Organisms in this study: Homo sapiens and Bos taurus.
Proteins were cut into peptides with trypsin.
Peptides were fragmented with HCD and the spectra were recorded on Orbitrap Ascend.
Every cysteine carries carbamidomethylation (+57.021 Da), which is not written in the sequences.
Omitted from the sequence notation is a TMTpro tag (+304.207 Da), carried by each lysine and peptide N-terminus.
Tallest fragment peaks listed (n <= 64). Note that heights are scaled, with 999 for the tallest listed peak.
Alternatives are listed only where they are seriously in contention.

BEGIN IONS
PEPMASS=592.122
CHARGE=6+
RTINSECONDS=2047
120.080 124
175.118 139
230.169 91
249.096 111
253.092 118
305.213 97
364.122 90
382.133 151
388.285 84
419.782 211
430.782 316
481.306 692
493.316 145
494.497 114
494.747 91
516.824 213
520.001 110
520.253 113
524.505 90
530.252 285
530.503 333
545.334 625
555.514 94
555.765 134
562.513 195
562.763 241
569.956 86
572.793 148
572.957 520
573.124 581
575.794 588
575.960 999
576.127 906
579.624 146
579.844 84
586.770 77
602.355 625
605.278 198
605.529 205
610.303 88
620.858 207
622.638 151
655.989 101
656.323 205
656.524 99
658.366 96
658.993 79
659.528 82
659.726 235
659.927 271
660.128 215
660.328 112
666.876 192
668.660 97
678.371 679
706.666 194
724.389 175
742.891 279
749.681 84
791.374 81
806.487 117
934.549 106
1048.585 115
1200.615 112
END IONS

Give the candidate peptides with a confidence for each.
TKFAS[Phospho]DDEHDEHDENGATGPVKR - 0.95

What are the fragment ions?
175.118 (y(1)), 430.782 (y(5)++), 481.306 (y(6)++), 516.824 (y(7)++), 545.334 (y(8)++), 602.355 (y(9)++), 666.876 (y(10)++), 724.389 (y(11)++), 610.303 (y(14)+++), 655.989 (y(15)+++), 419.782 (b(2)++), 493.316 (b(3)++), 658.366 (y(10)-NH3++), 620.858 (b(6)-H3PO4++), 678.371 (b(7)-H3PO4++), 742.891 (b(8)-H3PO4++), 575.794 (precursor-H3PO4^6), 364.122 (int DEH-H2O), 382.133 (int DEH), 120.080 (Imm-F), 305.213 (intact tag), 575.960 (precursor-H3PO4^6 isotope), 576.127 (precursor-H3PO4^6 2nd isotope), 656.323 (y(15)+++ isotope)